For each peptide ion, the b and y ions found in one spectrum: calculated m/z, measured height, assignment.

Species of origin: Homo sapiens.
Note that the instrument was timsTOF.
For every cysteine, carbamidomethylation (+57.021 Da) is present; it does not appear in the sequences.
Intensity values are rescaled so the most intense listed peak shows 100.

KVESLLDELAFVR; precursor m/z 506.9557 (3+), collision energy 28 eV
274.187 <15> (y_2),
421.256 <58> (y_3),
444.245 <7> (b_4),
492.293 <100> (y_4),
557.329 <15> (b_5),
605.377 <44> (y_5),
670.413 <9> (b_6),
734.420 <36> (y_6),
785.440 <7> (b_7),
849.446 <8> (y_7),
914.483 <34> (b_8)

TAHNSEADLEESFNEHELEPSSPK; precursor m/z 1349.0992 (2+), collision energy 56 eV
310.151 <27> (b_3),
331.198 <32> (y_3),
515.282 <48> (y_5),
644.325 <100> (y_6),
826.333 <51> (b_8),
1023.511 <35> (y_9)

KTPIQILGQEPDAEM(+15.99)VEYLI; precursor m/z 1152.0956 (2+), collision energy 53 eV
440.287 <57> (b_4),
537.292 <96> (y_4),
681.429 <69> (b_6),
783.396 <77> (y_6),
794.513 <55> (b_7),
979.594 <19> (b_9),
1108.636 <100> (b_10),
1195.555 <22> (y_10),
1320.716 <20> (b_12),
1520.796 <45> (b_14)

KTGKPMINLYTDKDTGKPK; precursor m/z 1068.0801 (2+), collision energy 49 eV
372.261 <100> (y_3),
512.319 <76> (b_5),
756.444 <40> (b_7),
773.452 <99> (y_7),
1152.589 <79> (y_10),
1265.674 <12> (y_11)

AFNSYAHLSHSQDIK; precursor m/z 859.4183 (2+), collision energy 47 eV
260.197 <57> (y_2),
333.156 <51> (b_3),
375.224 <100> (y_3),
420.188 <41> (b_4),
503.282 <30> (y_4),
590.314 <49> (y_5),
654.288 <39> (b_6),
727.373 <8> (y_6),
791.347 <48> (b_7),
814.405 <14> (y_7),
904.431 <28> (b_8),
927.489 <49> (y_8),
991.463 <40> (b_9),
1064.548 <54> (y_9),
1135.585 <32> (y_10),
1298.649 <30> (y_11)

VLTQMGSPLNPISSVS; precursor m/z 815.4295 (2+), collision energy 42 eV
213.160 <42> (b_2),
292.150 <37> (y_3),
379.182 <24> (y_4),
442.266 <53> (b_4),
573.307 <25> (b_5),
589.319 <69> (y_6),
630.328 <31> (b_6),
703.362 <35> (y_7),
717.360 <54> (b_7),
814.413 <90> (b_8),
816.446 <100> (y_8),
913.499 <23> (y_9),
927.497 <69> (b_9),
1041.540 <74> (b_10),
1188.593 <40> (y_12),
1251.677 <28> (b_12),
1316.651 <21> (y_13)

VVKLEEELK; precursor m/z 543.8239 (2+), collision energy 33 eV
199.144 <23> (b_2),
260.197 <18> (y_2),
389.239 <47> (y_3),
440.323 <27> (b_4),
518.282 <33> (y_4),
569.366 <8> (b_5),
647.325 <51> (y_5),
698.408 <30> (b_6),
760.409 <100> (y_6),
827.451 <20> (b_7),
888.504 <53> (y_7),
987.572 <32> (y_8)